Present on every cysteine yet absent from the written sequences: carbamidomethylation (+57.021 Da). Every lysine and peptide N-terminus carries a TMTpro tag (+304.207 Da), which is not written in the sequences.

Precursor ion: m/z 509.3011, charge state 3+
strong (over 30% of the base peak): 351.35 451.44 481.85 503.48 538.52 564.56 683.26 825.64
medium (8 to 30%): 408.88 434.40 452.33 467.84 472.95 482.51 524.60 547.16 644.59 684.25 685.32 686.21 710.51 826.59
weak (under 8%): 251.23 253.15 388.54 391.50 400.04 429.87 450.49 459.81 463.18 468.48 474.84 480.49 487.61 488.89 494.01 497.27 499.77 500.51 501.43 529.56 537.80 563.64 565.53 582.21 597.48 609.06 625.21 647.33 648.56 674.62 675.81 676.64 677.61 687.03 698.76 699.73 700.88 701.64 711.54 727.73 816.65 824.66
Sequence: EYIDHLK
Est. probability: 0.99
Alternative assignments: none
Modifications: only the fixed ones
Monoisotopic mass: 1524.8797 Da
Species: Homo sapiens
Neutral mass: 1524.881 Da
Fragment matches:
- 351.35: y3++
- 408.88: y4++
- 434.40: b1
- 451.44: y1
- 452.33: y1 iso1
- 472.95: b5-H2O++
- 481.85: b5++
- 503.48: parent-H2O+++
- 538.52: b6++
- 547.16: y6++
- 564.56: y2
- 565.53: y2 iso1
- 597.48: b2
- 701.64: y3
- 710.51: b3
- 711.54: b3 iso1
- 816.65: y4
- 825.64: b4
- 826.59: b4 iso1

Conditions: The sample is from Homo sapiens. Recorded for this sample: strain: Ramos; material: cells. The protein sample was treated with trypsin for digestion. Ions fragmented via CID. Fragments were measured at unit resolution, so match them within 0.5 m/z.